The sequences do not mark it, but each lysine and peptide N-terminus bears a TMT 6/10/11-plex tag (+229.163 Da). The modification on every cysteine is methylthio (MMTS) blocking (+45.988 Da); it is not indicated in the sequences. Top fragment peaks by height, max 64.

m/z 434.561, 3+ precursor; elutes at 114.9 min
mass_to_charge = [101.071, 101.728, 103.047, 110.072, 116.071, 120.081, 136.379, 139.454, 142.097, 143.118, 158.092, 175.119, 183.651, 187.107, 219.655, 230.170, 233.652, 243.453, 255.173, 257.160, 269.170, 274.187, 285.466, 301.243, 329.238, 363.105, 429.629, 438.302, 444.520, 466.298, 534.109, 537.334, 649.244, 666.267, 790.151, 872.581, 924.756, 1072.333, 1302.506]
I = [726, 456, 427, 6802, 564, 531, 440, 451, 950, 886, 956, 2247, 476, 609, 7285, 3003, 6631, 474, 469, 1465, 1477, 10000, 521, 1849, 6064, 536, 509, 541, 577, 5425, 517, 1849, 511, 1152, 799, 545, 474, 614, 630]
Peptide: VHAVQCDVR
Est. probability: 99%
Modifications: only the fixed ones | Elemental formula: C51[13C]4H93N16[15N]O15S2 | Bond coverage: 6 of 8 | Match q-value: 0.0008 | Precursor neutral mass: 1300.661 Da | Residues the ladder does not order: Q5-D7
Labelled peaks: 101.071 Imm-Q, 110.072 Imm-H, 158.092 y1-NH3, 175.119 y1, 230.170 intact tag, 233.652 b2++, 257.160 y2-NH3, 269.170 b3++, 274.187 y2, 301.243 a1, 329.238 b1, 438.302 a2, 466.298 b2, 537.334 b3, 649.244 y5-NH3, 666.267 y5

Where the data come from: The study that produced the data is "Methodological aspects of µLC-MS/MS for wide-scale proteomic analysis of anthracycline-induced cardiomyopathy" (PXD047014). The sample derives from Oryctolagus cuniculus. Recorded for this sample: strain: New Zealand White; material: left ventricular myocardium; tmt channels: daunorubicin-treated and saline control, 3 animals each. The protein sample was treated with trypsin for digestion. Mass spectrometer Q Exactive, fragmentation HCD.